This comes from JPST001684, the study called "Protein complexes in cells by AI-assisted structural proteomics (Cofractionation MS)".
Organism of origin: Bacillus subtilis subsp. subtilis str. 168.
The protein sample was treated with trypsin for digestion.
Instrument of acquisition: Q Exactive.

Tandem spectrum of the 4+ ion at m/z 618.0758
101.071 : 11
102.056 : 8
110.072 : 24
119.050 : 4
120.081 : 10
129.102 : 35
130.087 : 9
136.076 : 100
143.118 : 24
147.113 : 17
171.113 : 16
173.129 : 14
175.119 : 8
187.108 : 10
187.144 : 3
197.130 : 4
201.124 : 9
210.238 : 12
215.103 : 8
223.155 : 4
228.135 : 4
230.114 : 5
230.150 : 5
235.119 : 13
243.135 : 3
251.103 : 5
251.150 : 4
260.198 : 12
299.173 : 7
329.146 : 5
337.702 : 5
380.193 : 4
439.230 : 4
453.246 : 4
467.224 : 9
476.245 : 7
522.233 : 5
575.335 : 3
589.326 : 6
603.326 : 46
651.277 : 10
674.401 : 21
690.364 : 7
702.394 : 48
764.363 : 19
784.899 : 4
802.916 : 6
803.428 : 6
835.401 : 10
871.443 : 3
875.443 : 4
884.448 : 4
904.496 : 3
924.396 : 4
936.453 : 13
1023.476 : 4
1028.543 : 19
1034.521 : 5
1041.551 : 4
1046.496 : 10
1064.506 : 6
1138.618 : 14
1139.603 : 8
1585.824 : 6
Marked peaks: Y immonium 136.076, b6 702.394, b5 603.326, y1-H2O 129.102, H immonium 110.072, a6 674.401, y1 147.113, y10 1138.618, internal HP 235.119, y2 260.198, F immonium 120.081, y1-NH3 130.087, internal SELH 467.224, E immonium 102.056, y6 690.364, b9-NH3 1064.506, y14^2+ 802.916, y5 589.326, internal YS 251.103, y15-H2O^2+ 875.443, y15^2+ 884.448, internal ELH 380.193, internal LH 251.150, internal LH-CO 223.155, y9 1041.551, internal HTLT 453.246, a5 575.335, y8 904.496, internal EL 243.135
Suggested sequence: IREFGVYSELHPHTLTAEEIK
Assignment confidence: near certain
Formula: C112H173N29O34
Theoretical neutral mass: 2468.2700 Da
Precursor mass error: +1.7 ppm
Share of listed intensity explained: 60%
Bond coverage: 10 of 20
From protein: GMP synthase [glutamine-hydrolyzing] (guaA, P29727)
Residues: 26-46
Organism: Bacillus subtilis
Observed mass: 2468.274 Da